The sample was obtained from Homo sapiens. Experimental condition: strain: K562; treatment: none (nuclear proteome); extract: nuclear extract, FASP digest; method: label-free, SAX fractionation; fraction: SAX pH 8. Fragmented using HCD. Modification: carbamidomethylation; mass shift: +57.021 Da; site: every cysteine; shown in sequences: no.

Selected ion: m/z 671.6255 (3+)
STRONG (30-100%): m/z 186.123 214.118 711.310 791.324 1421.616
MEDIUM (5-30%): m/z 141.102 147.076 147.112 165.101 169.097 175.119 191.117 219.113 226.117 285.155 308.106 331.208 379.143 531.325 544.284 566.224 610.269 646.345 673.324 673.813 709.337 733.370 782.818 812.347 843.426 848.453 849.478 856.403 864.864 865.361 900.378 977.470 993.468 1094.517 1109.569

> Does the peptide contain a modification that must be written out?
No, nothing to report.

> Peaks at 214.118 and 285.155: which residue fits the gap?
Between the peaks lies a gap of 71.037, matching alanine (A), for which the residue mass is 71.037.

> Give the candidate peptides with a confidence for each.
NVAFCPDDTHFVSSSSDK (almost certain)

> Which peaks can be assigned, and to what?
147.112 [y1], 186.123 [a2], 191.117 [int AF-CO], 214.118 [b2], 219.113 [int AF], 285.155 [b3], 308.106 [int FC], 379.143 [int AFC], 566.224 [int PDDTH], 610.269 [y6], 709.337 [y7], 711.310 [y13 2+], 782.818 [y14-NH3 2+], 791.324 [y14 2+], 856.403 [y8], 864.864 [y15 2+], 865.361 [y15 2+ isotope], 900.378 [y16 2+], 993.468 [y9], 1094.517 [y10], 1421.616 [y13]

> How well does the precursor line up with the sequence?
m/z (calc) = 671.6267; error = -1.7 ppm.

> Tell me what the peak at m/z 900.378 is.
The peak at m/z 900.378 is y16 2+: the last 16 residues (AFCPDDTHFVSSSSDK), charge 2+.

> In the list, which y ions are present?
y1, y6, y7, y8, y9, y10, y13, y14, y15 and y16.

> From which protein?
Superkiller complex protein 8 (SKIC8, Q9GZS3), residues 237 to 254.